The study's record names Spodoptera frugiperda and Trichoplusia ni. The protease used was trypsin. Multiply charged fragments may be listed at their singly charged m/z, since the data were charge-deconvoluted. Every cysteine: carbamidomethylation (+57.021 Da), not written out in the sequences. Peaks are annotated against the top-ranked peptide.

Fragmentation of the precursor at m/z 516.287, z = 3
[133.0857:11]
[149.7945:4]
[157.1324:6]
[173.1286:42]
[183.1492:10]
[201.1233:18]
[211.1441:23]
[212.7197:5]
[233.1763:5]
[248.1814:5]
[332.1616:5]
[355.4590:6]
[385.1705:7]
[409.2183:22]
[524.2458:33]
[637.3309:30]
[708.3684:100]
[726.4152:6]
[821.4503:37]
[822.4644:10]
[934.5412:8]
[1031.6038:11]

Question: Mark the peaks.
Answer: 409.22 = y3 | 524.25 = y4 | 637.33 = y5 | 708.37 = y6 | 821.45 = y7 | 934.54 = y8 | 1031.60 = y9 | 201.12 = b2 | 726.42 = b7 | 385.17 = b4-H2O | 173.13 = a2 | 183.15 = internal LP-CO | 211.14 = internal LP

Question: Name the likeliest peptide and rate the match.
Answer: SISDLPLIAIDSFR [secure]

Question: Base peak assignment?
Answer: m/z: 708.3684 | Ion: y6 | Description: the last 6 residues (AIDSFR), charge 1+